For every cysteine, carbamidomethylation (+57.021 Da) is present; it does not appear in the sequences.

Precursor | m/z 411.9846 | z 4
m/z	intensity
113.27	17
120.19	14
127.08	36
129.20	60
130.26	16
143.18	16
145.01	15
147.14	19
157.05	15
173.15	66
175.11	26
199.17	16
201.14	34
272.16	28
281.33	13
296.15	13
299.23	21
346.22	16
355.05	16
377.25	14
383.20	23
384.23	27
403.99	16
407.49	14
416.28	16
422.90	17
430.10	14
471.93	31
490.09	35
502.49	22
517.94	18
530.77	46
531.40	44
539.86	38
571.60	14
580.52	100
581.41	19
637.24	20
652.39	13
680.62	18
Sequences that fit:
* GDLSLVGPRPHAVQAK (99%)
Mods: none
Molecular formula: C72H121N23O21
Mass error: -0.9 ppm
Explained intensity: 39%
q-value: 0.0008
Observed mass: 1643.909 Da
Peaks accounted for: 580.52 y11++, 173.15 b2, 129.20 y1-H2O, 530.77 y10++, 502.49 y9++, 637.24 y12++, 147.14 y1, 680.62 y13++, 346.22 y3, 145.01 a2, 407.49 precursor-H2O++++

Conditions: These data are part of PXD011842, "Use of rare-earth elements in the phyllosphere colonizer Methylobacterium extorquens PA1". The biological source of the sample is Methylorubrum extorquens PA1. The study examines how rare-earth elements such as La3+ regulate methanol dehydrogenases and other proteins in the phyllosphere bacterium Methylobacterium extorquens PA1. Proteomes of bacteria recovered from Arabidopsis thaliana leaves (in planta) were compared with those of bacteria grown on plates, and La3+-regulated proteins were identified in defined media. Experimental condition: strain: PA1; material: bacterial cells. The sample was digested using trypsin. Tandem mass spectra were obtained on Orbitrap Fusion by means of HCD fragmentation. Fragments were measured at unit resolution, so match them within 0.5 m/z.